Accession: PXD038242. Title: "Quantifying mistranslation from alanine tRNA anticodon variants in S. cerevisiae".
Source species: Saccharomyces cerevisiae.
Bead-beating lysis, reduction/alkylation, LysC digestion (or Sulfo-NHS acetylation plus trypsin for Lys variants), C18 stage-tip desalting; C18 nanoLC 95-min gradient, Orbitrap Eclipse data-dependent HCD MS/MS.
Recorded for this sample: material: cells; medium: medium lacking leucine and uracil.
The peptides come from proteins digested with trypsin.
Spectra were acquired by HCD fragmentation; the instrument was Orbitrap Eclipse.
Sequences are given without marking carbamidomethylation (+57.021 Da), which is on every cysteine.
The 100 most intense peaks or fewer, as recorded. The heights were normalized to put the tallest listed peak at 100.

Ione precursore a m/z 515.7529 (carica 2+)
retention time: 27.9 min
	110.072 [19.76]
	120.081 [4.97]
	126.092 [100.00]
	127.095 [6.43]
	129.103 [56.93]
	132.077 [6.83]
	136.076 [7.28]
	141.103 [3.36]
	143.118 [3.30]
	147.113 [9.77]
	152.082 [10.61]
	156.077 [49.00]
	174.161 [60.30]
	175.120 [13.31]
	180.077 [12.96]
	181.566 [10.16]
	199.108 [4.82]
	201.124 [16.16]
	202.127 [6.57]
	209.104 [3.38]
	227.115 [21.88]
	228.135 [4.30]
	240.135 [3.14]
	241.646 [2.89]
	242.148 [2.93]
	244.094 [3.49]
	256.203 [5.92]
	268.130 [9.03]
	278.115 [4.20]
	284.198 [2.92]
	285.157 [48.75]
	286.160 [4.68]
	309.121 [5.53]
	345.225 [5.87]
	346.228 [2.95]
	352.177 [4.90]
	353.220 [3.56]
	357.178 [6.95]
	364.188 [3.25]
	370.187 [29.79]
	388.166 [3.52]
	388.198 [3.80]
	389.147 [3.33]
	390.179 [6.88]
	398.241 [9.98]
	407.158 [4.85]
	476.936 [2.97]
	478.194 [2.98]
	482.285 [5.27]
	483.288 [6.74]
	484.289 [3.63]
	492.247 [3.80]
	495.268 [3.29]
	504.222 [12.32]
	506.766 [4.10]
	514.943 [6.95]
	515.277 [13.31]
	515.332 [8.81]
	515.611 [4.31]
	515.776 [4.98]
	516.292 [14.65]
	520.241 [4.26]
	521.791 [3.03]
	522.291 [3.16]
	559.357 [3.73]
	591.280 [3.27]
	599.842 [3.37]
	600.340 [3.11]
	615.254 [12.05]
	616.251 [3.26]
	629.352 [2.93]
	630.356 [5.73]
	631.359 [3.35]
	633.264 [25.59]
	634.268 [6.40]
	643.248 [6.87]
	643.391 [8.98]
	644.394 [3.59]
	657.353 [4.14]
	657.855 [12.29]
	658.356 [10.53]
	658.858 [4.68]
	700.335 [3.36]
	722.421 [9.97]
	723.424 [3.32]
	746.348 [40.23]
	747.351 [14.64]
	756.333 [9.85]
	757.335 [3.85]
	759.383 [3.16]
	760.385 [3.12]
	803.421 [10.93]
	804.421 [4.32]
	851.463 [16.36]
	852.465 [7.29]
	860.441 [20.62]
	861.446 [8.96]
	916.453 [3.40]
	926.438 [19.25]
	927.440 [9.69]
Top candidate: NK[Acetyl]LENYAH 99%
PTMs: acetylation on K2 | Monoisotopic mass: 1029.4880 Da | Error: +3.2 ppm | Protein match: Endoplasmic reticulum chaperone BiP (KAR2, P16474) | Taxon: Saccharomyces cerevisiae | Observed mass: 1029.491 Da | Order not shown by the fragments: none
Annotated peaks: 110.072 = imm(H); 126.092 = imm(K(ac)-NH3); 127.095 = imm(K(ac)-NH3) 13C; 136.076 = imm(Y); 143.118 = imm(K(ac)); 156.077 = y1; 209.104 = y2-H2O; 227.115 = y2; 268.130 = b2-NH3; 285.157 = b2; 286.160 = b2 13C; 357.178 = internal-LEN; 389.147 = internal-ENY-H2O; 390.179 = y3; 398.241 = b3; 407.158 = internal-ENY; 478.194 = internal-ENYA; 504.222 = y4; 520.241 = internal-LENY; 615.254 = y5-H2O; 633.264 = y5; 634.268 = y5 13C; 746.348 = y6; 747.351 = y6 13C; 916.453 = y7